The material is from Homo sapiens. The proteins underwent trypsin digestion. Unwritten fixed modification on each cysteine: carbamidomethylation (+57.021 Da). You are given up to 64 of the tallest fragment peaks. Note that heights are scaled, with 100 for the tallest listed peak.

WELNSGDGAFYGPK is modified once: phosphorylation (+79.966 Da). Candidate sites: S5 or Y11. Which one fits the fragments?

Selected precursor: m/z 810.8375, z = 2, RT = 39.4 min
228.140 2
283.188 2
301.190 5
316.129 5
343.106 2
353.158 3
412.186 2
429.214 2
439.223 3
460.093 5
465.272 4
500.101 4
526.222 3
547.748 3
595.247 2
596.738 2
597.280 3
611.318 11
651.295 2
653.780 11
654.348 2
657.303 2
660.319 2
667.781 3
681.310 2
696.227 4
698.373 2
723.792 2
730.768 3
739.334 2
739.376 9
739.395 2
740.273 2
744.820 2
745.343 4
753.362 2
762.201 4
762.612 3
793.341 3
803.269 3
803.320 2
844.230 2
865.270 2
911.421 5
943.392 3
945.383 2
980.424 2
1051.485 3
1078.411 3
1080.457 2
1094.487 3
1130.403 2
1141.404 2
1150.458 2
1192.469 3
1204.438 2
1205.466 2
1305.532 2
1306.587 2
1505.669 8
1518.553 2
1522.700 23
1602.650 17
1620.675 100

Ion(s) y5 at 611.318, y7 at 739.376 and y9 at 911.421: match for S5, no match for Y11. The modification resides on S5; written in full, WELNS[Phospho]GDGAFYGPK.

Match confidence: very strong, 99%
Peak assignments:
301.190,y3
611.318,y5
739.376,y7
911.421,y9
1078.411,y10
1192.469,y11
596.738,y11^2
1305.532,y12
316.129,b2
429.214,b3
1094.487,y11-98
547.748,y11-98^2
526.222,b4-17
865.270,b7-17
1620.675,precursor